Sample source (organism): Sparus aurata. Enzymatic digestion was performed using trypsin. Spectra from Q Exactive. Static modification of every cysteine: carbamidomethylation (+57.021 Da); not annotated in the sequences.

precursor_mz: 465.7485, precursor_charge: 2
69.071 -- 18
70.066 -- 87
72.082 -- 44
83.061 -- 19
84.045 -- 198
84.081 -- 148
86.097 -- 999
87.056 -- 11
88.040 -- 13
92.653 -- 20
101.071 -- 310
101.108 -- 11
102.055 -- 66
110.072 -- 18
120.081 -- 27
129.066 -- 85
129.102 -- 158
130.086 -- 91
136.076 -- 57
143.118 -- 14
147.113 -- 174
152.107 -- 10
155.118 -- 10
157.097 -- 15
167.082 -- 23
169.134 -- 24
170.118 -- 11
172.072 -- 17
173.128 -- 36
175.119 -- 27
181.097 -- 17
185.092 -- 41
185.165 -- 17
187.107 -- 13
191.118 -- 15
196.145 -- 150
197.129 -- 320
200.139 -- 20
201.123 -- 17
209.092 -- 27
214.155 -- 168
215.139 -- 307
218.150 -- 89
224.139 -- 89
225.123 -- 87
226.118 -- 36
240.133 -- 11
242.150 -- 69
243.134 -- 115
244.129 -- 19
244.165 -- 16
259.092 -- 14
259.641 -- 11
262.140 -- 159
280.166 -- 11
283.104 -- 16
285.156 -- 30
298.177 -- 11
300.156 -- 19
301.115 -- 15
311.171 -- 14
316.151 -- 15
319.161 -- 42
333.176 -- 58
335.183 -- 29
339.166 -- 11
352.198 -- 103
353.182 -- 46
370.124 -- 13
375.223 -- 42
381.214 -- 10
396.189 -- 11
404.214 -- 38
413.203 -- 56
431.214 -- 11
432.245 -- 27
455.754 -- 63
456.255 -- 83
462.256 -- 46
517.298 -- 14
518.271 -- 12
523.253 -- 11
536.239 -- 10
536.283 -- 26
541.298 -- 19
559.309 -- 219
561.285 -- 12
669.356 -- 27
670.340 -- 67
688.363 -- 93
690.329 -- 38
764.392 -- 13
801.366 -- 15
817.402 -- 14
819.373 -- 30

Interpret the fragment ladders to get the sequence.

The neutral mass calculated from the precursor m/z 465.7485 and charge 2+ is 929.482 Da.

We read the y series from the C-terminus, starting from water plus a proton (19.018):
y1 147.113: +128.095 = K
y2 218.150: +71.037 = A
y3 333.176: +115.026 = D
y4 404.214: +71.038 = A
y5 517.298: +113.084 = L/I
y7 688.363: +171.065 = a gap that could be G + N
y8 817.402: +129.039 = E
Going from the last y ion to the whole peptide (MH+): 113.09 = L/I

b ladder (N-terminus first), start = proton (1.007):
b2 243.134: +242.127 = a gap that could be E + L/I, or K + N
b3 300.156: +57.022 = G

b 300.156 plus y 517.298 differs from the neutral mass plus two protons by 114.04 = N

The spectrum matches LEGNLADAK, whose calculated mass is 929.482 Da. The mass differences alone cannot distinguish L from I.

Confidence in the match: very high, 99%
Fragment annotation: 84.05 = imm E-H2O, 84.08 = imm K-NH3, 86.10 = imm L/I, 87.06 = imm N, 88.04 = imm D, 101.11 = imm K, 102.06 = imm E, 129.10 = y1-H2O, 130.09 = y1-NH3, 147.11 = y1, 200.14 = y2-H2O, 201.12 = y2-NH3, 215.14 = a2, 218.15 = y2, 225.12 = b2-H2O, 243.13 = b2, 283.10 = int EGN-H2O, 285.16 = int GNL, 300.16 = b3, 301.12 = int EGN, 316.15 = y3-NH3, 333.18 = y3, 396.19 = b4-H2O, 404.21 = y4, 517.30 = y5, 688.36 = y7, 817.40 = y8